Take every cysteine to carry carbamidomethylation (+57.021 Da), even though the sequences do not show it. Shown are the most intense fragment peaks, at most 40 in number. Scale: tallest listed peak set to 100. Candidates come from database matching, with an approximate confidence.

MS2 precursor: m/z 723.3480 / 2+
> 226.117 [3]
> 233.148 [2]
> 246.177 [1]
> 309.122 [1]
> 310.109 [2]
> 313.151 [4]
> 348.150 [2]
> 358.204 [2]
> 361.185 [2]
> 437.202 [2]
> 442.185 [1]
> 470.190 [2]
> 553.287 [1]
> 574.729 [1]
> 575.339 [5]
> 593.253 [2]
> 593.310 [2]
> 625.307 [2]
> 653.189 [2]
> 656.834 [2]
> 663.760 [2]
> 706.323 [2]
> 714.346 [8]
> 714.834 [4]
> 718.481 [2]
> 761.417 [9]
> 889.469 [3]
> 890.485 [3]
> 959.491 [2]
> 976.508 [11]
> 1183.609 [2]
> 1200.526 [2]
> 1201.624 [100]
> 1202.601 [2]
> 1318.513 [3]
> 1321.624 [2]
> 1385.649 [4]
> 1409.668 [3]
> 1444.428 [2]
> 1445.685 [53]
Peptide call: DEPQSQWDK[+86.0368]VK, 0.85 / DEPQSQWDKVK[+86.0368], 0.05
Modifications: hydroxyisobutyrylation on K9
Precursor error: -1.4 ppm
Explained intensity: 82%
Bond coverage: 6 of 10
Protein: Apolipoprotein A-I (Apoa1, Q00623)
Location: 25-35
Organism: Mus musculus
Cleavage: one end was not made by the enzyme
Stretches of unproven order: D1-E2, P3-Q4, D8-K9, V10-K11
Fragment matches, assuming the first:
m/z 226.12: int. PQ
m/z 246.18: y2
m/z 313.15: int. PQS
m/z 470.19: b4
m/z 575.34: y4
m/z 656.83: y10-18^2+
m/z 714.35: parent-18^2+
m/z 714.83: parent-17^2+
m/z 761.42: y5
m/z 889.47: y6
m/z 959.49: y7-17
m/z 976.51: y7
m/z 1183.61: y9-18
m/z 1200.53: b9
m/z 1201.62: y9
m/z 1445.69: parent

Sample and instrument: Sample from Mus musculus. Sample conditions: material: kidney. Peptides were generated by digestion with trypsin. Instrument: timsTOF Pro. The software merged each recognised isotope cluster into one peak at charge 1.